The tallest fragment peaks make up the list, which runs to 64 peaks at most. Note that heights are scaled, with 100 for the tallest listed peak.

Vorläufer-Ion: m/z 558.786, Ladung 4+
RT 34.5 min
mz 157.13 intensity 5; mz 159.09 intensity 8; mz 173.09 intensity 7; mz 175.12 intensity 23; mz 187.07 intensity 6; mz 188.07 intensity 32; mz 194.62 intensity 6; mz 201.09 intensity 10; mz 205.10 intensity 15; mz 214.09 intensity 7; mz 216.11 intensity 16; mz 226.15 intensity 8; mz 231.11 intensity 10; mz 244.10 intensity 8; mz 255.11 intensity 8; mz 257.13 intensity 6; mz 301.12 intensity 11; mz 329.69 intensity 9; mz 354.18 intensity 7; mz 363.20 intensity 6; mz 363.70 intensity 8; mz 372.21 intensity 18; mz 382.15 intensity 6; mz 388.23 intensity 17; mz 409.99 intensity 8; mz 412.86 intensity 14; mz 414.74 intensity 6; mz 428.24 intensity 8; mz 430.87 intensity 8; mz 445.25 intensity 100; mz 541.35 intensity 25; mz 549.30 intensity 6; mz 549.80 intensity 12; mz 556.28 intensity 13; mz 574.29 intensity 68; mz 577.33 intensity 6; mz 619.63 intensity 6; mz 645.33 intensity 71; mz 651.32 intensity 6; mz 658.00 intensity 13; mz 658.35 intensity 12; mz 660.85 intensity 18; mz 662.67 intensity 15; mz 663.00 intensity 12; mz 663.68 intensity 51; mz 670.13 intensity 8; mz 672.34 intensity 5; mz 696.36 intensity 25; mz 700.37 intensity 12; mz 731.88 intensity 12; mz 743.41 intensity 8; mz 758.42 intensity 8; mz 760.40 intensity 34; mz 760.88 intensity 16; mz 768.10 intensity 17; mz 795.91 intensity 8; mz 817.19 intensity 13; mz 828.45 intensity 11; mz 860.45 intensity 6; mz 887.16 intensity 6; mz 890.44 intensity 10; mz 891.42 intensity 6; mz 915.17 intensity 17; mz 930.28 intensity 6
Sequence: GWNRQAGAAGSRMNFRPGVLS
Confidence: 0.90
Chemical formula: C95H150N34O27S | Calculated monoisotopic mass: 2231.1130 Da | Matched intensity: 32% | Bonds covered: 8 of 20 | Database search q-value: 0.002 | Protein: Inter-alpha-trypsin inhibitor heavy chain H4 (ITIH4, Q14624) | Location: 646-666 | Residues the ladder does not order: G1-W2, N3-Q5, G10-M13, F15-S21
Identified fragments:
388.23 y7++
445.25 y8++
660.85 y12++
696.36 y13++
731.88 y14++
760.40 y15++
795.91 y16++
663.68 y19+++
672.34 b13++
758.42 y7-NH3
216.11 a2
257.13 int. QAG
159.09 W immonium

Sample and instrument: The material is from Homo sapiens. Conditions of this sample: material: blood serum; clinical group: healthy; extract: endogenous peptides (below 10 kDa ultrafiltrate, C18 desalted). The peptides were analyzed without enzymatic digestion. Note that the instrument was Q Exactive HF.